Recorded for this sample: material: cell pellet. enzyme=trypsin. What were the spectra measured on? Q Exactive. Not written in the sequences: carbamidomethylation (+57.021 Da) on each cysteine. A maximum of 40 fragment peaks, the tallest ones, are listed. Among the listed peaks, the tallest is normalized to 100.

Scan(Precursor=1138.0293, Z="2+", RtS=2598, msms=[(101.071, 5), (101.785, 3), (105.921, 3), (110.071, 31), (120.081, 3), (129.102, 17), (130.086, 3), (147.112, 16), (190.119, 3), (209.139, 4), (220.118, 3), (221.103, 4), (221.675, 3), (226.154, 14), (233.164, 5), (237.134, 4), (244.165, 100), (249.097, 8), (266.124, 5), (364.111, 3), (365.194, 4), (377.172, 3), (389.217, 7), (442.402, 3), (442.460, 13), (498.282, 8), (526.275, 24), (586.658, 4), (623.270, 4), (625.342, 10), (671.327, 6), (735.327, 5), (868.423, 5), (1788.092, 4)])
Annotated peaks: 147.112 = y(1) +K; 244.165 = y(2) +P; 735.327 = y(7); 389.217 = b(3) +FIQ; 526.275 = b(4) +H; 625.342 = b(5) +V; 868.423 = b(7) +QD; 129.102 = y(1)-H2O; 130.086 = y(1)-NH3; 226.154 = y(2)-H2O; 233.164 = a(2); 498.282 = a(4); 209.139 = HV-CO internal; 237.134 = HV internal; 266.124 = QH internal; 365.194 = QHV internal; 101.071 = immonium Q; 110.071 = immonium H; 120.081 = immonium F
Match: FIQHVQDEDLTVDGAM(+15.99)TDPK, probability 90%
Modified residues: oxidation on M16; Elemental formula: C97H151N25O36S; Calculated monoisotopic mass: 2274.0474 Da; Precursor mass error: -1.5 ppm; Backbone bonds with an ion: 7 of 19; From protein: 4-hydroxybutyryl-CoA dehydratase/vinylacetyl-CoA-Delta-isomerase (HMPREF9195_01869, A0AA87NQI7)